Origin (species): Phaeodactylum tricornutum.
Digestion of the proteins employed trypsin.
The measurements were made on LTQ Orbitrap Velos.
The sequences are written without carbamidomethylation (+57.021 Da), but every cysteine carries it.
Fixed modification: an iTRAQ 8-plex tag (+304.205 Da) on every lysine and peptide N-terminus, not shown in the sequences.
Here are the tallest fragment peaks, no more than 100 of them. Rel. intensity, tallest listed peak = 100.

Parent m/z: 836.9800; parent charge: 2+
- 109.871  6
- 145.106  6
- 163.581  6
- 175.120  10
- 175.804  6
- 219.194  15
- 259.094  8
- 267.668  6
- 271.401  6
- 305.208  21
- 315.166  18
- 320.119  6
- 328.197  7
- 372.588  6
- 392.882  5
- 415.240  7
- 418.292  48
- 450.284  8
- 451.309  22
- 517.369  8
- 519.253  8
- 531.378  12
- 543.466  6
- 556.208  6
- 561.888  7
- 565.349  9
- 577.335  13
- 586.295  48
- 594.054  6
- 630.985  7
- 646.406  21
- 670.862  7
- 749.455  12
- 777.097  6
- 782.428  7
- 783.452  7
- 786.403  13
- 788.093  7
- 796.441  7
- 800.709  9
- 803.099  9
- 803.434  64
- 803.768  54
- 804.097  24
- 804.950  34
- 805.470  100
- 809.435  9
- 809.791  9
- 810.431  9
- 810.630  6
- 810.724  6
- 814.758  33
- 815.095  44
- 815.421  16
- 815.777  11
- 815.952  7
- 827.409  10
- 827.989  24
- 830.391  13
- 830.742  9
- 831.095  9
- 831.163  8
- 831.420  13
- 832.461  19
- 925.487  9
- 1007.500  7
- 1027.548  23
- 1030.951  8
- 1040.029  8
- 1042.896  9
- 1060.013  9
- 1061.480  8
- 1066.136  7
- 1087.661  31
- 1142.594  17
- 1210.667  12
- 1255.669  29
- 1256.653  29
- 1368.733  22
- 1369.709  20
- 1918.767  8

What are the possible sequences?
ILDQLTVPANER
Assignment confidence: 99%

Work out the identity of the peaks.
  175.120 y1 +R
  586.295 y5
  786.403 y7 +TV
  1027.548 y9 +QL
  1142.594 y10 +D
  1255.669 y11 +L
  418.292 b1 +I
  531.378 b2 +L
  646.406 b3 +D
  1087.661 b7
  827.989 p-H2O²⁺

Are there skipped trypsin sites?
Count: 0.

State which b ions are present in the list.
b1, b2, b3 and b7.